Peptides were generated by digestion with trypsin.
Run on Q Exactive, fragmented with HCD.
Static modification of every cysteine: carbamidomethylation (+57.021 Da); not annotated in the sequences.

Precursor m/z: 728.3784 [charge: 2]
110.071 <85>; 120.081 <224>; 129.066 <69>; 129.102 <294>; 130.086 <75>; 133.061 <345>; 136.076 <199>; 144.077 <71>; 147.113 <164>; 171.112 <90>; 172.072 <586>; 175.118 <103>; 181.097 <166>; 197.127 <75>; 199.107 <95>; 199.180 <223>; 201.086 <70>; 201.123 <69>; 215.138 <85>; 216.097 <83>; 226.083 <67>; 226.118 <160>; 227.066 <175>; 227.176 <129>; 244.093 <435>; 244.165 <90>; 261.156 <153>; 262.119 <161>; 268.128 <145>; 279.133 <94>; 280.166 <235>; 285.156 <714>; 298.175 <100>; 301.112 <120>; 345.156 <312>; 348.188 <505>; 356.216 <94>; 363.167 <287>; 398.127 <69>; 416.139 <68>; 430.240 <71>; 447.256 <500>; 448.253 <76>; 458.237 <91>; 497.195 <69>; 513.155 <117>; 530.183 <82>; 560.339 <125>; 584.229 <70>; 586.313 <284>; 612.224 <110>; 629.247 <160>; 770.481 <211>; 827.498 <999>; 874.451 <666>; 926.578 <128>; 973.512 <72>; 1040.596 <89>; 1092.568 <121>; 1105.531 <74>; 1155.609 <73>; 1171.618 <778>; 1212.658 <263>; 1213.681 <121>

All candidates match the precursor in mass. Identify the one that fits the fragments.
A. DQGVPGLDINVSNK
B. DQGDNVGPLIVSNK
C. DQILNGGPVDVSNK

Answer: B, DQGDNVGPLIVSNK. The b and y ion matches total 7 for A, 13 for B and 6 for C.

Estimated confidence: 99%
Assignments: 147.113: y1, 261.156: y2, 348.188: y3, 447.256: y4, 560.339: y5, 770.481: y7, 827.498: y8, 1212.658: y12, 244.093: b2, 301.112: b3, 416.139: b4, 530.183: b5, 629.247: b6, 129.102: y1-H2O, 130.086: y1-NH3, 226.083: b2-H2O, 227.066: b2-NH3, 398.127: b4-H2O, 513.155: b5-NH3, 612.224: b6-NH3, 216.097: a2